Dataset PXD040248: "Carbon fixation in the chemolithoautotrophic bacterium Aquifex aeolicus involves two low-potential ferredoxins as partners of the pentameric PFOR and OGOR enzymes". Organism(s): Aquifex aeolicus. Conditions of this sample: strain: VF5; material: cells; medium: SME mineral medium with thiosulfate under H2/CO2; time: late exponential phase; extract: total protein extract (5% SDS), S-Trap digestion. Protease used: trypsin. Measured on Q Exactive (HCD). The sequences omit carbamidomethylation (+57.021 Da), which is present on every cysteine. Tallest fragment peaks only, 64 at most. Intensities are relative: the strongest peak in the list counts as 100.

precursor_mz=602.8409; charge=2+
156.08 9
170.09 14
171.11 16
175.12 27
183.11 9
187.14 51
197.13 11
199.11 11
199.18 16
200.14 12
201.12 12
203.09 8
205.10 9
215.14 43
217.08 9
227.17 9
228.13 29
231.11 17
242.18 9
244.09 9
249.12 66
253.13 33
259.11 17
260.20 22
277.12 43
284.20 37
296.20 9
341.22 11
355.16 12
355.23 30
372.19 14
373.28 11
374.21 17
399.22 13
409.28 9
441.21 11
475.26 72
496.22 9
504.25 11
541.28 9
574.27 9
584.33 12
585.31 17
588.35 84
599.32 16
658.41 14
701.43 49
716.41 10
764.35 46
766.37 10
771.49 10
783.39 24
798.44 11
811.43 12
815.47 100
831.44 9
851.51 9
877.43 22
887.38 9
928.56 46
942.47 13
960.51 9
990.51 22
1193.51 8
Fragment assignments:
y1 175.12
y3 374.21
y4 475.26
y5 588.35
y6 701.43
y7 815.47
y8 928.56
b2 277.12
b4 504.25
y7-NH3 798.44
b2-H2O 259.11
b3-H2O 372.19
b5-H2O 599.32
a2 249.12
internal IT-CO 187.14
internal IT-H2O 197.13
internal LI-CO 199.18
internal IN-CO 200.14
internal IT 215.14
internal LI 227.17
internal IN 228.13
internal INL 341.22
Proposed peptide: EFINLITAQR (confidence 0.99)
Elemental formula: C54H89N15O16 | Calculated mass: 1203.6612 Da | Precursor error: +5.0 ppm | Backbone bonds with an ion: 7 of 9 | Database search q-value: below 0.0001 | Species: Aquifex aeolicus | Neutral mass: 1203.667 Da